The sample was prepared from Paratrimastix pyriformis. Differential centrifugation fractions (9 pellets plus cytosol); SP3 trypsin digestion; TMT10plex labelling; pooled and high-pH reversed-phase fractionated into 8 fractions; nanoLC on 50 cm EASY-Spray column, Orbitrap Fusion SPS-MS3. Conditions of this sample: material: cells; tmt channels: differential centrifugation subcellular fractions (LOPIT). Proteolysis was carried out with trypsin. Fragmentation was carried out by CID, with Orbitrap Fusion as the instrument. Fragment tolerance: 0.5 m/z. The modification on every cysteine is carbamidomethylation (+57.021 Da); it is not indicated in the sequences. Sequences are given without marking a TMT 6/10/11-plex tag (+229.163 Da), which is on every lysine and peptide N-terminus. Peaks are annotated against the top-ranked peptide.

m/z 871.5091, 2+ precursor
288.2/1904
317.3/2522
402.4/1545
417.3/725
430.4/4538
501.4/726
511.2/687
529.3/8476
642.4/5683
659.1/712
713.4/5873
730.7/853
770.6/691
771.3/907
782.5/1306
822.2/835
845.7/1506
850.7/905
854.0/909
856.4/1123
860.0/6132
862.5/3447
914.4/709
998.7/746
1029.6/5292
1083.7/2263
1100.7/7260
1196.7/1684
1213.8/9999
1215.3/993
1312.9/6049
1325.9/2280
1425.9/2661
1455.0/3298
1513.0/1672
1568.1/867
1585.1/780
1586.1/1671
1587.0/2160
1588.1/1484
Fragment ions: y2 = 288.2; y3 = 417.3; y8 = 1029.6; y9 = 1100.7; y10 = 1213.8; y11 = 1312.9; y12 = 1425.9; b1 = 317.3; b2 = 430.4; b3 = 529.3; b4 = 642.4; b8 = 1083.7; b9 = 1196.7; b10 = 1325.9; b11 = 1455.0; b12 = 1568.1; b3-H2O = 511.2; a2 = 402.4; a3 = 501.4; a6 = 845.7; b5 or y12(2+) = 713.4; precursor-H2O(2+) = 862.5
Best hit: SLVLACPLLEELR
Assignment confidence: 0.99
Also possible: none
Modified residues: only the fixed ones; Molecular formula: C75[13C]4H137N18[15N]O22S; Theoretical neutral mass: 1741.0011 Da; Mass error: +1.5 ppm; Matched intensity: 76%; Bond coverage: 10 of 12; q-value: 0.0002; Protein match: Uncharacterized protein (PAPYR_10234, A0ABQ8UC36); Measured neutral mass: 1741.004 Da; Order not fixed by the main ion series: C6-L8